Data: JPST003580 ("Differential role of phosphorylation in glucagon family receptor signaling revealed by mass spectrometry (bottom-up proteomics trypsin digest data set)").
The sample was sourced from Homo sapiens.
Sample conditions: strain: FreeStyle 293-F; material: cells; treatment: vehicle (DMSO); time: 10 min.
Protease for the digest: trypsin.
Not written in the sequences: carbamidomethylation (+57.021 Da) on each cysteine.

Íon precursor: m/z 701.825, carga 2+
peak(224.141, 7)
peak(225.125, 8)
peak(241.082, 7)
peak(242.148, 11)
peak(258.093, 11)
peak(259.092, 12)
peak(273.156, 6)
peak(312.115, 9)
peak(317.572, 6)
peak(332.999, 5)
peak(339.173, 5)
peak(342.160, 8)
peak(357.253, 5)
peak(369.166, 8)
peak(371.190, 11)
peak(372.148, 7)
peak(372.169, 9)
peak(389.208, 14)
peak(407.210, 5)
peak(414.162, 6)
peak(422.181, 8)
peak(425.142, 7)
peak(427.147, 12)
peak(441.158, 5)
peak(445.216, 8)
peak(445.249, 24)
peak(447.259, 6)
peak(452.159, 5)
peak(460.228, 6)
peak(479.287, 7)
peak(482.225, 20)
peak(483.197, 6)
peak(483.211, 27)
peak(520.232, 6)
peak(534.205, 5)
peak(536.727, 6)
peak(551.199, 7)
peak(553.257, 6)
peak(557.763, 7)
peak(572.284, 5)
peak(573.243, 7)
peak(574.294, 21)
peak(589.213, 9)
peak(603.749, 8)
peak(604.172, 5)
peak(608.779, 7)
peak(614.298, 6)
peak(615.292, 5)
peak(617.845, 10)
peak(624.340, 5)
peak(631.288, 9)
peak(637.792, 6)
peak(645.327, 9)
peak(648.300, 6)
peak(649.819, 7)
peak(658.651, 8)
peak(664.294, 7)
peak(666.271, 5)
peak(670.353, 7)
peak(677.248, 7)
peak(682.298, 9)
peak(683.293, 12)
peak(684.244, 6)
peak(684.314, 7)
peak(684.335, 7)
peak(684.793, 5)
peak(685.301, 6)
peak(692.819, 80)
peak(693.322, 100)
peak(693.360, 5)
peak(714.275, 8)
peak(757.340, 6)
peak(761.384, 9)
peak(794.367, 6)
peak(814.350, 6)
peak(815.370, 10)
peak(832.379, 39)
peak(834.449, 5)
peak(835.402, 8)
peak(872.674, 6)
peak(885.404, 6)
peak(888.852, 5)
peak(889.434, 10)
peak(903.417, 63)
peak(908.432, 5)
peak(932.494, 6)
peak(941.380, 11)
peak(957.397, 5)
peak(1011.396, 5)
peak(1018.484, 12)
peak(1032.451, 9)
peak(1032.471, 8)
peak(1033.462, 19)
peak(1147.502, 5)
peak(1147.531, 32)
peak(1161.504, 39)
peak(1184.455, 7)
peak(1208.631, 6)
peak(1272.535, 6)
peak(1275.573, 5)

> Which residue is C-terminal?
Alanine, A.

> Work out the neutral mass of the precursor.
1401.635 Da [(m/z − 1.00728) × 2].

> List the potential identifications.
QLEEAEEEAQRA - 99%

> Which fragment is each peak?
{"b(2)-H2O": 224.14, "b(2)-NH3": 225.13, "int. EE-H2O": 241.08, "b(2)": 242.15, "int. EE": 259.09, "b(3)": 371.19, "y(4)": 445.25, "b(4)-H2O": 482.23, "b(4)-NH3": 483.21, "b(5)-H2O": 553.26, "y(5)": 574.29, "y(11)^2": 637.79, "b(11)-H2O^2": 648.30, "b(6)-H2O": 682.30, "b(6)-NH3": 683.29, "precursor-H2O^2": 692.82, "precursor-NH3^2": 693.32, "y(7)-H2O": 814.35, "y(7)": 832.38, "y(8)-H2O": 885.40, "y(8)": 903.42, "b(8)-NH3": 941.38, "y(9)": 1032.45, "y(10)": 1161.50}

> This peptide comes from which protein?
Myosin-9 (MYH9, P35579), residues 1878 to 1889.

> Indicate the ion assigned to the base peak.
m/z 693.322 represents precursor-NH3^2, namely the whole peptide after loss of ammonia.

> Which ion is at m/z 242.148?
The ion at m/z 242.148 is b(2), corresponding to the first 2 residues (QL), charge 1+.